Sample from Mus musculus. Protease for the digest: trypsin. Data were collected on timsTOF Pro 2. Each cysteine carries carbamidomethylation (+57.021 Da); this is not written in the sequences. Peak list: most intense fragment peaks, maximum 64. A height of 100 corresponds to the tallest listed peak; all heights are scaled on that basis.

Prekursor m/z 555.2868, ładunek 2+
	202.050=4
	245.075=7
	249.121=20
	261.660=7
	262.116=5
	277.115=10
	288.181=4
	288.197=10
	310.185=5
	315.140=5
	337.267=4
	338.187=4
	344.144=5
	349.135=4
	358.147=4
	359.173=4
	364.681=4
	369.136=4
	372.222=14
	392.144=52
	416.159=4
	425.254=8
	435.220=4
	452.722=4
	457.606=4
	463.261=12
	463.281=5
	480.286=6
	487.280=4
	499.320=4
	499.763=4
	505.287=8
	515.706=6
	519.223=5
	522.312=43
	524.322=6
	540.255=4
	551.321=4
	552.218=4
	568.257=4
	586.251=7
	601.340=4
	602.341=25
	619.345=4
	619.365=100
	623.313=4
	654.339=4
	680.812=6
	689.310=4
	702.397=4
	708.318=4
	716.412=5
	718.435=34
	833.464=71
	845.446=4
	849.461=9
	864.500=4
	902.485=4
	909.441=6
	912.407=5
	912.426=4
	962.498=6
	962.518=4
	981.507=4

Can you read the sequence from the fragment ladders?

The precursor at m/z 555.2868 with charge 2+ has a neutral mass of 1108.559 Da.

We read the y series from the C-terminus, starting from water plus a proton (19.018):
y? 425.254: +406.236 = residues not identified by this step
y? 522.312: +97.058 = P
y? 619.365: +97.053 = P
y? 718.435: +99.070 = V
y? 833.464: +115.029 = D
y? 962.498: +129.034 = E
Mass difference, last y ion to MH+: 147.07 = F

b ladder, read from the N-terminal end, beginning with a proton (1.007):
b2 277.115: +276.108 = a gap (could be E + F, in either order)
b3 392.144: +115.029 = D

These singly charged ions give only part of the sequence: FEDVPP[406.236 Da].

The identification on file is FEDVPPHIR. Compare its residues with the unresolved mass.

406.236 = HIR (calculated 406.244)
Total: 1108.567 Da calculated, 1108.559 Da from the precursor.

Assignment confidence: confident, 99%
Ion assignments: 619.365: y5; 833.464: y7; 392.144: b3; 522.312: y4; 718.435: y6; 602.341: y5-NH3; 249.121: a2; 277.115: b2; 505.287: y4-NH3; 425.254: y3; 245.075: int ED; 261.660: y4²⁺; 962.498: y8; 344.144: int EDV; 310.185: y5²⁺